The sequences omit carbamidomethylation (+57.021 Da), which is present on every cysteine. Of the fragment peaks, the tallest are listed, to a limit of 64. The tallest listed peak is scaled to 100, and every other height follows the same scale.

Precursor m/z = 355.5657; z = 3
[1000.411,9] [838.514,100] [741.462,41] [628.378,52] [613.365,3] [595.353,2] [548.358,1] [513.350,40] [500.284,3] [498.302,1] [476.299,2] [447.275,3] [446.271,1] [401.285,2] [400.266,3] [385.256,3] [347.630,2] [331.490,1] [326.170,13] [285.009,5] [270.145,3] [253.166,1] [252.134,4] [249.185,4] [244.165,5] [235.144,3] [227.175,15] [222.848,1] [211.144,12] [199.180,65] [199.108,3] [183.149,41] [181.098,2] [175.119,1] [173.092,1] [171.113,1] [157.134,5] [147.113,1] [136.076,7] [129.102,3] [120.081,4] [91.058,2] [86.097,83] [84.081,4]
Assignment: LLPLDLRPK
Probability: 99%
Modifications: none; Calculated mass: 1063.6754 Da; Precursor mass error: -0.1 ppm; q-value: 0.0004; Neutral mass: 1063.675 Da
Ions assigned:
838.514 y7
86.097 imm. L/I
199.180 a2
628.378 y5
183.149 int. LP-CO
741.462 y6
513.350 y4
227.175 b2
326.170 int. PLD
211.144 int. LP
244.165 y2
84.081 imm. K-NH3
129.102 y1-H2O
400.266 y3
595.353 int. PLDLR
476.299 y8 2+
498.302 int. LDLR
147.113 y1

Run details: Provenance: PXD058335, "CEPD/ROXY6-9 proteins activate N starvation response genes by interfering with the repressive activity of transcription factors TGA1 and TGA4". This sample is of Arabidopsis thaliana origin. Sample details: strain: Col-0; material: root; treatment: biotin 150 µM, 1 h; extract: streptavidin pull-down of biotinylated proteins. The digesting enzyme was trypsin. Run on Q Exactive HF. Processing: isotope clusters collapsed and converted to charge 1; other peaks left as measured.